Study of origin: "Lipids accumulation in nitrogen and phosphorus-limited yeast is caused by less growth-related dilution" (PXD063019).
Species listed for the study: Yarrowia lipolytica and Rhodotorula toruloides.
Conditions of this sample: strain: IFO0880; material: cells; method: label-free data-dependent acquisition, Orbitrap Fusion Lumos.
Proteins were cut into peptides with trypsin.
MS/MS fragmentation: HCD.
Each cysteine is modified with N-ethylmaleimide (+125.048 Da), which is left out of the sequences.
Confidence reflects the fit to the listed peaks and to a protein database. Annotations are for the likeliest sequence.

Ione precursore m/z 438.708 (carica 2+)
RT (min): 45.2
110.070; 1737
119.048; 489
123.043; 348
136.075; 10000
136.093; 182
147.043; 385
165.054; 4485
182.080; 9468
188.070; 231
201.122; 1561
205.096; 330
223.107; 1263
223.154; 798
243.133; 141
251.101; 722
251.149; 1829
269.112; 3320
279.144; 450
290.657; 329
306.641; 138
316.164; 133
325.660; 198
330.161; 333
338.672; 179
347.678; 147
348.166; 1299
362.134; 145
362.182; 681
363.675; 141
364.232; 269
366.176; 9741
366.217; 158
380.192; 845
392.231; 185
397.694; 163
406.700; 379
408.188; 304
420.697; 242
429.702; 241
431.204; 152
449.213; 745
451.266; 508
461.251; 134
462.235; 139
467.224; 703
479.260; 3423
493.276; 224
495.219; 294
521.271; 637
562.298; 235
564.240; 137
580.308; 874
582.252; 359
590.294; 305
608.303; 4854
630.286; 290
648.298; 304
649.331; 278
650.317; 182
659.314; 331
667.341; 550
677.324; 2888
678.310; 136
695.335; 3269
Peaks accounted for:
- imm Y, 136.08
- b3, 366.18
- y1, 182.08
- b5, 608.30
- b4, 479.26
- y2, 269.11
- b6, 695.34
- b6-H2O, 677.32
- int IH, 251.15
- imm H, 110.07
- a2, 201.12
- a5, 580.31
- int HIE, 380.19
- int IH-CO, 223.15
- y2-H2O, 251.10
- int HIES, 467.22
- int HIE-H2O, 362.18
- a6, 667.34
- a4, 451.27
- b5-H2O, 590.29
- y5, 648.30
- y5-H2O, 630.29
- int IHI, 364.23
- p-H2O++, 429.70
- int IHIE, 493.28
- int IE, 243.13
- b4-H2O, 461.25
Proposed sequence: DIHIESY
Certainty: near certain
Share of listed intensity explained: 79%
Cleavages seen: 5 of 6
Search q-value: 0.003
Observed mass: 875.401 Da
Residues the ladder does not order: D1-I2